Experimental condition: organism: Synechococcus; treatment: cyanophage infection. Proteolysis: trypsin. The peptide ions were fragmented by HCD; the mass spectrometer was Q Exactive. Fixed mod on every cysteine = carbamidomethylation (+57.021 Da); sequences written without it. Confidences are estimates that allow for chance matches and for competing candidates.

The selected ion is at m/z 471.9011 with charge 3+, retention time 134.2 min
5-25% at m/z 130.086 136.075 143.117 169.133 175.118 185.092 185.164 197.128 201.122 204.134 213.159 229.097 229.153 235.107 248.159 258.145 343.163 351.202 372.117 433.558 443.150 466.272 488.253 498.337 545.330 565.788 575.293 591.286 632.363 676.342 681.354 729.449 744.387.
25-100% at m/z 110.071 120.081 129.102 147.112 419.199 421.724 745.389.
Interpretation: DPAHGLFTSHFGK
Probability: 99%
Error: -1.6 ppm
Bonds covered: 8 of 12
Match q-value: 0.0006
Neutral mass: 1412.681 Da
Order not shown by the fragments: P2-A3, H4-L6, S9-H10
Peak assignments:
110.071	imm H
120.081	imm F
129.102	y1-H2O
130.086	y1-NH3
147.112	y1
185.092	a2
204.134	y2
351.202	y3
433.558	y12^3+
565.788	y10^2+
575.293	y5
591.286	b6
676.342	y6